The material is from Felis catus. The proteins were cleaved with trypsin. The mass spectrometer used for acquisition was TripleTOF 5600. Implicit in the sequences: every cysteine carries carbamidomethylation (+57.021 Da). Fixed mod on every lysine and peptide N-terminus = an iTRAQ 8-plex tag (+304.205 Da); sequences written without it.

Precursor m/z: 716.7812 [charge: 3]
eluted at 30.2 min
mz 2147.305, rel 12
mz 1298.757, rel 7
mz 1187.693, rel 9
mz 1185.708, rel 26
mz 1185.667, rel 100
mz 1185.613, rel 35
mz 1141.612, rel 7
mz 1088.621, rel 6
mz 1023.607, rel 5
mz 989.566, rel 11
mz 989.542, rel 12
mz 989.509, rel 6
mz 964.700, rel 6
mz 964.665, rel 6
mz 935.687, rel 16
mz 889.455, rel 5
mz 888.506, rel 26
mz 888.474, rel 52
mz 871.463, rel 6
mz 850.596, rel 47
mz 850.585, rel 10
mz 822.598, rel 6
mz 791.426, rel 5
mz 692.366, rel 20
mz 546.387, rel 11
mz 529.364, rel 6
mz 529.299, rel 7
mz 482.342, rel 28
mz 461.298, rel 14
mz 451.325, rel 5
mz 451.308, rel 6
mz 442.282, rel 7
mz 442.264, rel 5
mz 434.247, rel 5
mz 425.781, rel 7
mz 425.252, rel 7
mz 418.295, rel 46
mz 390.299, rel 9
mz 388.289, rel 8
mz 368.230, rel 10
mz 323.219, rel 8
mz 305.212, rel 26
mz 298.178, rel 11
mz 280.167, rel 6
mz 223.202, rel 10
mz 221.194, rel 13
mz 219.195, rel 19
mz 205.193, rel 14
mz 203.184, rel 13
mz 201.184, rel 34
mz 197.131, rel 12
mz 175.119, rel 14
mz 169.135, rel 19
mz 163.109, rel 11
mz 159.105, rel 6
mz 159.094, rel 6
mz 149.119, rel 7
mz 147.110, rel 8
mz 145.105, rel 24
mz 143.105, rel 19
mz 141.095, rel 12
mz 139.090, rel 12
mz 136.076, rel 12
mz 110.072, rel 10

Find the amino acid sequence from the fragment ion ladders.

The precursor is at m/z 716.7812, its charge is 3+, and its neutral mass is 2147.322 Da.

y ions read from the C-terminal end; the starting point is water plus a proton (19.018):
y1 175.119: +156.101 = R
y? 442.282: +267.163 = an unread stretch
y? 529.299: +87.017 = S
y? 692.366: +163.067 = Y
y? 791.426: +99.060 = V
y? 989.542: +198.116 = maybe P + T; order not shown
y? 1088.621: +99.079 = V
y? 1185.667: +97.046 = P
y? 1298.757: +113.090 = L/I
Intact peptide (MH+) less the final y ion: 849.57 = maybe K(+304.21) + L/I, after taking off the terminal +304.21; order not shown

b ions in order from the N-terminus, measured from a proton (1.007):
b1 418.295: +417.288 = L/I with the terminal +304.21
b2 850.596: +432.301 = K(+304.21)

Partial sequence: LKLPV<gap 198.116>VYS<gap 267.163>R. I and L are not distinguished.

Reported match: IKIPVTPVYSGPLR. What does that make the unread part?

- TP: calculated 198.100, observed 198.116
- GPL: calculated 267.158, observed 267.163
Its calculated mass is 2147.329 Da, and the precursor gives 2147.322.

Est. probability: 99%
Assignments: 136.076 [imm. Y] | 175.119 [y1+] | 280.167 [PVT-H2O internal] | 298.178 [PVT internal] | 305.212 [whole tag] | 368.230 [y3-NH3+] | 390.299 [a1+] | 418.295 [b1+] | 425.252 [y4-NH3+] | 442.282 [y4+] | 482.342 [b3++] | 529.299 [y5+] | 546.387 [KI internal] | 692.366 [y6+] | 791.426 [y7+] | 822.598 [a2+] | 850.596 [b2+] | 871.463 [y8-NH3+] | 888.506 [y8+] | 935.687 [a3+] | 989.542 [y9+] | 1088.621 [y10+] | 1185.667 [y11+] | 1298.757 [y12+]